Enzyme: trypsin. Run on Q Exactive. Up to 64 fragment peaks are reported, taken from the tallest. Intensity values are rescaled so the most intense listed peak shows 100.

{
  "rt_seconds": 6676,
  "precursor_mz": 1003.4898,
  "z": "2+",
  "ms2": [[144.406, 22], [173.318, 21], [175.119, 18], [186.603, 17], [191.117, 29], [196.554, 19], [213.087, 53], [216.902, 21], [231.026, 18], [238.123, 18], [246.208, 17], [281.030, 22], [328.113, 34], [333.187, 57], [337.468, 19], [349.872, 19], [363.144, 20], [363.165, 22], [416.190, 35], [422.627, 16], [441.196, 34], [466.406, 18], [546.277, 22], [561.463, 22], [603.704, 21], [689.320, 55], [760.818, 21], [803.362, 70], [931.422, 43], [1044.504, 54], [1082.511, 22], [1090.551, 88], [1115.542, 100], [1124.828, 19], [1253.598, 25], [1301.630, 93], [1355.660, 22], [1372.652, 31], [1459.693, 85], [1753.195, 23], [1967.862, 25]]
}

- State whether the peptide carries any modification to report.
  None to report.

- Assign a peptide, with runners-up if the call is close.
  AFNTLSAWALQNGPSDASR
Match confidence: very strong

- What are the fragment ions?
  175.119,y1
191.117,a2
333.187,y3
363.165,int. FNT
416.190,b4-H2O
689.320,y7
803.362,y8
931.422,y9
1044.504,y10
1115.542,y11
1301.630,y12
1372.652,y13
1459.693,y14

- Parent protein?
  STEAP family member 4 (STEAP4, A0A671TTR3), residues 146 to 164.

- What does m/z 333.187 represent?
  The ion at m/z 333.187 is y3, corresponding to the last 3 residues (ASR), charge 1+.

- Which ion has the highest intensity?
  The peak at m/z 1115.542 is y11: the last 11 residues (ALQNGPSDASR), charge 1+.